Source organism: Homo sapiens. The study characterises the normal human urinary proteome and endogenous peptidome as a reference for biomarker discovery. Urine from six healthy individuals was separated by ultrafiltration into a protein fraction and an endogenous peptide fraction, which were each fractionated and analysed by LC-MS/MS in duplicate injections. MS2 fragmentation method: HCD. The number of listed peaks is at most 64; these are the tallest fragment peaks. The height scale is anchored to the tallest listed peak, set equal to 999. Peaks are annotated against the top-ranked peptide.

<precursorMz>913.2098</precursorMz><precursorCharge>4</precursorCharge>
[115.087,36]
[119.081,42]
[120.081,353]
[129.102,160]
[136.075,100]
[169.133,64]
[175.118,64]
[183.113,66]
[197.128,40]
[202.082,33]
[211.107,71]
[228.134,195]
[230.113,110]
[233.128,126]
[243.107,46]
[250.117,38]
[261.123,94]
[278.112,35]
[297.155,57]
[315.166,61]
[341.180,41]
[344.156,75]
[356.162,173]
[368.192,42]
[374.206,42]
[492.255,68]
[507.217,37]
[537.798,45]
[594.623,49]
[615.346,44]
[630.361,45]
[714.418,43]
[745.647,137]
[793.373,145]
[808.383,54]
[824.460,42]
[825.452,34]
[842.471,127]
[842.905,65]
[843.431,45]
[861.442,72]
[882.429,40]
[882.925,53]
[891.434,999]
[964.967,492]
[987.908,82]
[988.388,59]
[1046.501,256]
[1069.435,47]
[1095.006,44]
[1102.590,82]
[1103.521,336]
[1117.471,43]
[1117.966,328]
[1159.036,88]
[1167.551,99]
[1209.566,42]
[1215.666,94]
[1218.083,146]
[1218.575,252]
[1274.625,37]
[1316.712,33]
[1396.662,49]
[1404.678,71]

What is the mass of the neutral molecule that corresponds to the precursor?
3648.810 Da, calculated as (m/z − 1.00728) × 4.

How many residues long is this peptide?
31 residues.

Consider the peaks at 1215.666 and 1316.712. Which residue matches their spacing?
The interval measures 101.046 and matches threonine (T), residue mass 101.048.

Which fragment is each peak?
ion	m/z
y15^2	891.434
y16^2	964.967
Imm-F	120.081
y18^2	1103.521
y17^2	1046.501
y20^2+i	1218.575
b2	228.134
y20^2	1218.083
y13^2	793.373
b8	842.471
int PY-28	233.128
int TQ	230.113
Imm-Y	136.075
y19^2	1167.551
int PY	261.123
b11	1215.666
y19-17^2	1159.036
b10	1102.590
int TQN	344.156
b15^2	861.442
y23^2	1404.678
b2-17	211.107
y4	492.255
y14^2	842.905
int PV-28	169.133
y1	175.118
b3	315.166
b3-18	297.155
y6	808.383
y15-17^2	882.925
y15^3	594.623
int QN	243.107
y18-17^2	1095.006
b7	714.418
y20-17^2	1209.566
b4-18	368.192
b8-18	824.460
int PYI	374.206
int PV	197.128
y15-18^2	882.429
int NY-28	250.117
y21^2	1274.625
int TQNY	507.217
int NY	278.112
b8-17	825.452
b12	1316.712
int NS	202.082

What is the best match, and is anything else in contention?
LNSASLKQPYITQNYFPVGTVVEYEC(+57.02)RPGYR [99%]

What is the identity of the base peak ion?
m/z 891.434 corresponds to y15^2, i.e. the last 15 residues (PVGTVVEYECRPGYR), charge 2+.

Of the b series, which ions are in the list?
b2, b3, b7, b8, b10, b11, b12 and b15.

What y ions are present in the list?
y1, y4, y6, y13, y14, y15, y16, y17, y18, y19, y20, y21 and y23.

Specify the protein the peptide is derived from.
Complement decay-accelerating factor (CD55, P08174), residues 104 to 134.